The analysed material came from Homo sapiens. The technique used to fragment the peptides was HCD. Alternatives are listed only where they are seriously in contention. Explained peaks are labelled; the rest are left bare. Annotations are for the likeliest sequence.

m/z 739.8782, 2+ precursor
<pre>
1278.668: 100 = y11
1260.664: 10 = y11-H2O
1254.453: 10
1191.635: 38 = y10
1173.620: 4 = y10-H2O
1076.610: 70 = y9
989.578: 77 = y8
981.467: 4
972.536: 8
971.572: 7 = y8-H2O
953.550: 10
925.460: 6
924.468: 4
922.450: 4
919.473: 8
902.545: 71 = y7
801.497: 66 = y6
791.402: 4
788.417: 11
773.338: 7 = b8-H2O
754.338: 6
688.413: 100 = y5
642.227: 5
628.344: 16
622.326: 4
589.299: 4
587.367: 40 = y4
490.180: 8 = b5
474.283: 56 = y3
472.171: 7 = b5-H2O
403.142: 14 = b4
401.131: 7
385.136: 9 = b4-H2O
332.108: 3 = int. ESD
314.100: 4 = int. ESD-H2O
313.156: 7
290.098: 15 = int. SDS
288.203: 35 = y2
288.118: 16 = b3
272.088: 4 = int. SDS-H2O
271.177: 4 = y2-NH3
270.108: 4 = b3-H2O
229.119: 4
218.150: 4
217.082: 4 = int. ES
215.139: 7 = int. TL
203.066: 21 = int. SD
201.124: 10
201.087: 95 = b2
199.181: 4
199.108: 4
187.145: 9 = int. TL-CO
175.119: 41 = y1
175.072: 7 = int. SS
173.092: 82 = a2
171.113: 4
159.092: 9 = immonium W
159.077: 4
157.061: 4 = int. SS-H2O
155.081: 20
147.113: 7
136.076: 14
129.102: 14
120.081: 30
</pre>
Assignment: AESDSSTLTLWLR
Confidence in the match: very high
Other candidates: -
PTMs: none
Theoretical neutral mass: 1477.7413 Da
Mass error: +0.4 ppm
Bonds covered: 11 of 12
Protein match: Nucleoside diphosphate-linked moiety X motif 6 (NUDT6, P53370)
Protein's organism: Homo sapiens